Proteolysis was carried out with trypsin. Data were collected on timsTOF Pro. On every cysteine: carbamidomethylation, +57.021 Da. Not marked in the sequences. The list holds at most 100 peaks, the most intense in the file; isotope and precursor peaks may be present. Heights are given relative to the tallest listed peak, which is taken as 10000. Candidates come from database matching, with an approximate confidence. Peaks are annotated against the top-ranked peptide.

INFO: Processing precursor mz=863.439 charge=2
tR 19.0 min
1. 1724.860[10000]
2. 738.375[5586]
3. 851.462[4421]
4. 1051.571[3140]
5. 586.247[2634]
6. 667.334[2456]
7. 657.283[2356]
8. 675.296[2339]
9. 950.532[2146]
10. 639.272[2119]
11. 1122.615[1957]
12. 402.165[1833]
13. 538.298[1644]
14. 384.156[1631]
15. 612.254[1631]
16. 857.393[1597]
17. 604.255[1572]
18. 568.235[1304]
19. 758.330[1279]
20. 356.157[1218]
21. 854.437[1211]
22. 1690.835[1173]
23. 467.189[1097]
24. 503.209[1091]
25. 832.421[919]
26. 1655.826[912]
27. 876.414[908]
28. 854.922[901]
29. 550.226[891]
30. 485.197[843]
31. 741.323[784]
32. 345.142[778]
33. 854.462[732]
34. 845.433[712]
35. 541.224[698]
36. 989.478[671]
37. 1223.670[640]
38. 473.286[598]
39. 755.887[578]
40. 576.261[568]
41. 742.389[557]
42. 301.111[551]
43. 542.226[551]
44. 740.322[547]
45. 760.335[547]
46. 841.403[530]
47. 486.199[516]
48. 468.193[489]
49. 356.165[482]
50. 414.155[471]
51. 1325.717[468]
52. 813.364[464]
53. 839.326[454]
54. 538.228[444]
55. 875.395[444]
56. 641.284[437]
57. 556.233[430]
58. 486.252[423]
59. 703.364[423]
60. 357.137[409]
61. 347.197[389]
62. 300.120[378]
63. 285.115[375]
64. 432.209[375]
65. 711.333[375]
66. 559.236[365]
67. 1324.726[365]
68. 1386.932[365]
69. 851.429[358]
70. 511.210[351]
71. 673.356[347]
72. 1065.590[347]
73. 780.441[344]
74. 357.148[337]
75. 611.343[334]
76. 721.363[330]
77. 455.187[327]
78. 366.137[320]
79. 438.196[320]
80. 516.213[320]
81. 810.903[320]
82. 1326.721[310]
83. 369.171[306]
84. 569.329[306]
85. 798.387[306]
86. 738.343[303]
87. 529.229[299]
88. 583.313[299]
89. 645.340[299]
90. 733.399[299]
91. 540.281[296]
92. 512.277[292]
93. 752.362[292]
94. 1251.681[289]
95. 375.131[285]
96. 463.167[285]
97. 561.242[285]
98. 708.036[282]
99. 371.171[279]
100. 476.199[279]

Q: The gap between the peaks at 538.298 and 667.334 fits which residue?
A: The difference is 129.036, which corresponds to glutamate (E), residue mass 129.043.

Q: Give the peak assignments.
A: {"301.111": "b4", "384.156": "b5-H2O", "402.165": "b5", "485.197": "b6-H2O", "486.199": "b6-H2O isotope", "503.209": "b6", "538.298": "y4", "576.261": "a7", "586.247": "b7-H2O", "604.255": "b7", "657.283": "b8-H2O", "667.334": "y5", "675.296": "b8", "721.363": "y6-NH3", "738.375": "y6", "758.330": "b9-H2O", "851.462": "y7", "854.437": "precursor-H2O^2", "854.922": "precursor-NH3^2", "857.393": "b10-H2O", "875.395": "b10", "950.532": "y8", "1051.571": "y9", "1122.615": "y10", "1223.670": "y11", "1324.726": "y12"}

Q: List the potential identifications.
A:
#1 AGDGTTTATVLAESIYR [0.90]